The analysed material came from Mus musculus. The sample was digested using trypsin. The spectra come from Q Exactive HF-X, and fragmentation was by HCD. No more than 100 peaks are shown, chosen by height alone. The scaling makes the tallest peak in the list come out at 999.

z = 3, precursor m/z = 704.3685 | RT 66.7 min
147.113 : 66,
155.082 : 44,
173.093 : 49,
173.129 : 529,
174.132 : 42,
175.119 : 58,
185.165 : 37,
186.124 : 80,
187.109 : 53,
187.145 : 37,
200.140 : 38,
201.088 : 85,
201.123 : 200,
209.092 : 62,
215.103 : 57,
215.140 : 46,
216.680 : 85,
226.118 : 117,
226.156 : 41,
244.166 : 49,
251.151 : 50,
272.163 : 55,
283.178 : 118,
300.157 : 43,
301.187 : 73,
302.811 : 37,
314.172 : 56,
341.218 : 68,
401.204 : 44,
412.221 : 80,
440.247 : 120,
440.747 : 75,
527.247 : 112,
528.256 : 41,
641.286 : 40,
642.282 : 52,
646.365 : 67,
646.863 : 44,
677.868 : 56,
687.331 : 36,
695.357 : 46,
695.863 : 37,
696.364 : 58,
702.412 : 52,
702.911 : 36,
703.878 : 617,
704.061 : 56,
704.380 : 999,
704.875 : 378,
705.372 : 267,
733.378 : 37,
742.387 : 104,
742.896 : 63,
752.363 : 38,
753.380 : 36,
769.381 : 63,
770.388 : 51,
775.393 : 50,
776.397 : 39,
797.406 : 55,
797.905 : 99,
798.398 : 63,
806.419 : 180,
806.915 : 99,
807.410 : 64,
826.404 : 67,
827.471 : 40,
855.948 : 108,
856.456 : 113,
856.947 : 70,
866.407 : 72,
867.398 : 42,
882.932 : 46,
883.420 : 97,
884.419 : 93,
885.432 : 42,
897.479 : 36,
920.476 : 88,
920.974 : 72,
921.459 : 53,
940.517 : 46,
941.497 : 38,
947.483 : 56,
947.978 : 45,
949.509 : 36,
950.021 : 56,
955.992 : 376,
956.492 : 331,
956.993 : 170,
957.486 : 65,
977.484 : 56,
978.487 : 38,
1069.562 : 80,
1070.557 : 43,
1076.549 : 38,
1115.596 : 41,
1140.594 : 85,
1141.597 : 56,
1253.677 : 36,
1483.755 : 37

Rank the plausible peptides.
{"TVAEVQETLAEMIRQHQK": 0.99}

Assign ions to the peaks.
147.11: y1
940.52: y7
1069.56: y8
1140.59: y9
1253.68: y10
677.87: y11++
1483.76: y12
742.39: y12++
806.42: y13++
855.95: y14++
920.48: y15++
955.99: y16++
201.12: b2
272.16: b3
401.20: b4
733.38: y12-H2O++
797.41: y13-H2O++
797.91: y13-NH3++
947.48: y16-NH3++
173.13: a2
244.17: a3
300.16: internal VAE
314.17: internal LAE
174.13: a2 M+1
806.92: y13++ M+1
807.41: y13++ M+2
856.46: y14++ M+1
920.97: y15++ M+1
947.98: y16-NH3++ M+1
956.49: y16++ M+1
956.99: y16++ M+2
1070.56: y8 M+1
1141.60: y9 M+1

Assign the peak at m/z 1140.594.
You are looking at y9 at m/z 1140.594, which corresponds to the last 9 residues (AEMIRQHQK), charge 1+.

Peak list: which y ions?
y1, y7, y8, y9, y10, y11, y12, y13, y14, y15 and y16.

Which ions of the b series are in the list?
b2, b3 and b4.

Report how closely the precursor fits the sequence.
Theoretical m/z 704.3686; mass error -0.2 ppm.